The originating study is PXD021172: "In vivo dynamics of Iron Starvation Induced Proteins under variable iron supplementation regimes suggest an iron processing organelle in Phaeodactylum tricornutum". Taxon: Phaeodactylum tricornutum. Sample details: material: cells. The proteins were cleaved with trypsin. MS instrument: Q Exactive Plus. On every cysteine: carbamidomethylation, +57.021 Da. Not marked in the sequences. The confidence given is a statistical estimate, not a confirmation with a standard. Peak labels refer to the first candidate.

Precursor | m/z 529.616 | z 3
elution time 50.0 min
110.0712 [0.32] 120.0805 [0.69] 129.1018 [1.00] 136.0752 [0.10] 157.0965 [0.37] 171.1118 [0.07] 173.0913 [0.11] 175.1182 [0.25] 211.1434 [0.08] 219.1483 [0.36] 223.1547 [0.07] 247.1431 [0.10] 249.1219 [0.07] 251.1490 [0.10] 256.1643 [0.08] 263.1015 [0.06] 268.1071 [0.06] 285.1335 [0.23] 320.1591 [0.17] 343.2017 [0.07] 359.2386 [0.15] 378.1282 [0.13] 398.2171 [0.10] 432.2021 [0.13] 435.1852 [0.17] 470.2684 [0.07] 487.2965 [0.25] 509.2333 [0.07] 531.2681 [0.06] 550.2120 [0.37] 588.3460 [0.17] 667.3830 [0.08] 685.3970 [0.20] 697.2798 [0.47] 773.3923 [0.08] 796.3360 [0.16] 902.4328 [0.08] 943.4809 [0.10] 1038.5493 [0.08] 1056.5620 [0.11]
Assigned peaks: imm F (120.0805); a_2 (219.1483); imm H (110.0712); y_1 (175.1182); y_4 (487.2965); FH internal (285.1335); y_6 (685.3970); y_5 (588.3460); y_3 (359.2386); FFH internal (432.2021); y_9 (1056.5620); b_2 (247.1431); y_8 (943.4809); HL internal (251.1490); FHL internal (398.2171); b_6 (773.3923); y_9-H2O (1038.5493); y_6-H2O (667.3830); b_7 (902.4328); y_4-NH3 (470.2684); HL-CO internal (223.1547); HLEE internal (509.2333); y_6²⁺ (343.2017); b_4 (531.2681)
Best match: VFFHLEEPTQALR, secure
Chemical formula: C74H111N19O20; Calculated monoisotopic mass: 1585.8253 Da; Intensity explained: 53%; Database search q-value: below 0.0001; Protein: 26S proteasome non-ATPase regulatory subunit 1/RPN2 N-terminal domain-containing protein (PTTT1_LOCUS51510, A0A8J9X779); Position in protein: 83-95; Neutral mass: 1585.826 Da